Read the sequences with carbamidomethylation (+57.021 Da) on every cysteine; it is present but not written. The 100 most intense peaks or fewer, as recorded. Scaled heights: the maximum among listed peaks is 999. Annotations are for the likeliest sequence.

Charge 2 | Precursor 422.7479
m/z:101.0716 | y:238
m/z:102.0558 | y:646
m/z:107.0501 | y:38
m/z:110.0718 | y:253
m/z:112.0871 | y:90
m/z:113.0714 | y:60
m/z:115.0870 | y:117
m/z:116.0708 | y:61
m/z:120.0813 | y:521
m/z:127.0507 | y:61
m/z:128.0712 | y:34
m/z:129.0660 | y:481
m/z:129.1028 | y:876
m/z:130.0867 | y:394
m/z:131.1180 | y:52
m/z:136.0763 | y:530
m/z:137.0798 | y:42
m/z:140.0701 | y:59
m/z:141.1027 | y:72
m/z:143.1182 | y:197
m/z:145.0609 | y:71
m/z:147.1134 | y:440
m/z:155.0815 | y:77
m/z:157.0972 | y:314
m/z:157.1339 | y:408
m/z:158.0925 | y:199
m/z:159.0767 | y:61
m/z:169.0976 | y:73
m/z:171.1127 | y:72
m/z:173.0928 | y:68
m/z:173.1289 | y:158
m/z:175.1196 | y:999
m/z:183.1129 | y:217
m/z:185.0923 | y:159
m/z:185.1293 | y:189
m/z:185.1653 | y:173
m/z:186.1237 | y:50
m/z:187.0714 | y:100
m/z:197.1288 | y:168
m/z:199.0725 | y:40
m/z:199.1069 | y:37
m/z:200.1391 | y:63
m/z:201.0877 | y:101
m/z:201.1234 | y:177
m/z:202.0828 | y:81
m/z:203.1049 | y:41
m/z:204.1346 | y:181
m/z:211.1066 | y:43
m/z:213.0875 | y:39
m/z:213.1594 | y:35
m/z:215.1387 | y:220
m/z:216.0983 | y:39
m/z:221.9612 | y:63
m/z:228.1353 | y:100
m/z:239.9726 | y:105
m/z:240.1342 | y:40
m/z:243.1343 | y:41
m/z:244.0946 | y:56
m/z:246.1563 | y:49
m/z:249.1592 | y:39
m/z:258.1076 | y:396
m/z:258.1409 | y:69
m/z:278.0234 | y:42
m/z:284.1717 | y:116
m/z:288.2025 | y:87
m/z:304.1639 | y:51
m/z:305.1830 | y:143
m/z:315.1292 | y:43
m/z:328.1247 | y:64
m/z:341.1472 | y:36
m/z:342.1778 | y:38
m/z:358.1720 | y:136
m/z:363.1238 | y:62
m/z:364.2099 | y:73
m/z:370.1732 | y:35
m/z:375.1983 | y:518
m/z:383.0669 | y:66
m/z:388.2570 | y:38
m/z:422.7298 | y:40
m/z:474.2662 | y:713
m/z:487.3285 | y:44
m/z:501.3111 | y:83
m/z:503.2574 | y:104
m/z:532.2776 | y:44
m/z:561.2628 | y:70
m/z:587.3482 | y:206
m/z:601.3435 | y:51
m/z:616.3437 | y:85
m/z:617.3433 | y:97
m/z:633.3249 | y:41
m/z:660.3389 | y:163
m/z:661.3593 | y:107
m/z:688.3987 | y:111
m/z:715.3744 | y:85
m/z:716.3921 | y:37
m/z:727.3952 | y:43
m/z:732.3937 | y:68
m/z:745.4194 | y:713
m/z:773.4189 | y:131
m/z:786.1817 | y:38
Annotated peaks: [(102.06, "Imm-E"), (112.09, "Imm-R-NH3"), (158.09, "y(1)-NH3"), (175.12, "y(1)"), (240.13, "b(2)-H2O"), (258.14, "b(2)"), (304.16, "y(2)"), (474.27, "y(4)"), (587.35, "y(5)"), (716.39, "y(6)")]
Candidates:
1. KELAVER (very low)
2. KELDALR (very low)
3. KELEVAR (very low)
More than one peptide fits the precursor and some of the fragments.
Observed mass: 843.481 Da

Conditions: Sample source (organism): Arabidopsis thaliana. The sample: material: aerial tissues of seedlings; time: 2 weeks old; extract: anti-GFP co-immunoprecipitation after formaldehyde crosslinking. The protease used was trypsin. Note that the instrument was Q Exactive. These are deconvoluted peaks, so an ion of higher charge, the precursor included, can appear at its 1+ m/z.